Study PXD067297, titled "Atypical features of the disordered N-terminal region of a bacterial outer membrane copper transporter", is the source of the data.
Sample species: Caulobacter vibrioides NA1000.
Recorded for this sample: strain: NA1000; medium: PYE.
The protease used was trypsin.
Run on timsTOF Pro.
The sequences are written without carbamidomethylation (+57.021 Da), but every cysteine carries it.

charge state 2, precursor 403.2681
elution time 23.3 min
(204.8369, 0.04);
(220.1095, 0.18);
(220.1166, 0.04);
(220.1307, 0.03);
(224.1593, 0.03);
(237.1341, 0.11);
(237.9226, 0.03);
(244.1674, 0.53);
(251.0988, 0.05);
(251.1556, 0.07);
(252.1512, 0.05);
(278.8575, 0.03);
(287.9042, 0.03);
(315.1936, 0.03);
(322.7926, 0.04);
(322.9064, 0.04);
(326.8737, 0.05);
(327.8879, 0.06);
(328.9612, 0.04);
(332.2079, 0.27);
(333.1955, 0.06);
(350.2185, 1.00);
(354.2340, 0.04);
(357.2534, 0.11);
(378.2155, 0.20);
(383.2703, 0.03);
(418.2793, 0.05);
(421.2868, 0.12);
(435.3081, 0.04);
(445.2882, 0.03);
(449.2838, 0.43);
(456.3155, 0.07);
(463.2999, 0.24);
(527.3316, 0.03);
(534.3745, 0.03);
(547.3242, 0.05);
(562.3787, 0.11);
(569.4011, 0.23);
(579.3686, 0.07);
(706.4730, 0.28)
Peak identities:
244.1674 → y2 +PK
357.2534 → y3 +L
456.3155 → y4 +V
569.4011 → y5 +L
706.4730 → y6 +H
237.1341 → b2 +VH
350.2185 → b3 +L
449.2838 → b4 +V
562.3787 → b5 +L
332.2079 → b3-18
534.3745 → a5
463.2999 → internal HLVL
Top hit: VHLVLPK
Confidence in the match: 0.98
Explained intensity: 68%
Bond coverage: 5 of 6
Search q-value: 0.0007
From protein: Flagellar M-ring protein (fliF, Q04954)
Location: 129-135
Protein's organism: Caulobacter vibrioides
Neutral mass: 804.522 Da